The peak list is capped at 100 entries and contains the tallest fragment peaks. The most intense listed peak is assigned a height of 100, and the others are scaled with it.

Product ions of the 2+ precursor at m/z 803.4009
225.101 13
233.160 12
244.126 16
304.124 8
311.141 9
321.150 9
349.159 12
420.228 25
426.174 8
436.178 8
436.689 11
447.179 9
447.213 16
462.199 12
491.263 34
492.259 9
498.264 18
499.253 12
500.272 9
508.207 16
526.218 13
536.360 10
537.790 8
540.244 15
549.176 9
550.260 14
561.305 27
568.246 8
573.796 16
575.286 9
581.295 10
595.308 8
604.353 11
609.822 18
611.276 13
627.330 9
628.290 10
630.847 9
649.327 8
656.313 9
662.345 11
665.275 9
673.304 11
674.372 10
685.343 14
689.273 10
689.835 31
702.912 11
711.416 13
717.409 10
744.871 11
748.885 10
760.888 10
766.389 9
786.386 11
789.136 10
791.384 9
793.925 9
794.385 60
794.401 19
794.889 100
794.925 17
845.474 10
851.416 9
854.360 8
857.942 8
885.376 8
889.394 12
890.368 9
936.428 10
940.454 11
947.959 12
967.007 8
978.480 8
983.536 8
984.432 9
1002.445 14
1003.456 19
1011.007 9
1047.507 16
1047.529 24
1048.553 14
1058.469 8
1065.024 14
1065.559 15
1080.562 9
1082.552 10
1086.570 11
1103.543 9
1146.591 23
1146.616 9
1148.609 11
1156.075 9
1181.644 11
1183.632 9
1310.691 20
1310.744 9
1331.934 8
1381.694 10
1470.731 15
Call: HSAETFESLLAC(+57.02)LK [99%]
Mods: carbamidomethylation on C12
Precursor mass error: +0.3 ppm
Bond coverage: 8 of 13
Protein match: Sister chromatid cohesion protein PDS5 homolog B (PDS5B, Q9NTI5)
Position in protein: 665-678
Protein's organism: Homo sapiens
Neutral mass: 1604.787 Da
Specificity: one end was not made by the enzyme
Stretches of unproven order: H1-S2, E7-L9, C12-K14
Peaks accounted for:
- precursor-NH3++, 794.889
- y4, 491.263
- y3, 420.228
- y11, 1310.691
- precursor-H2O++, 794.401
- b5-H2O, 508.207
- b9, 1002.445
- b2, 225.101
- b5, 526.218
- y10, 1181.644
- y5, 604.353
- b6, 673.304
- y12, 1381.694
- y9, 1080.562
- b9-H2O, 984.432
- b8-H2O++, 436.178

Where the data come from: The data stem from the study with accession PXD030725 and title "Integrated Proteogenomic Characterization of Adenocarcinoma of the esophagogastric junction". The sample is from Homo sapiens. Sample details: material: esophagogastric junction tissue. Digestion enzyme: trypsin. Instrument used: autoflex.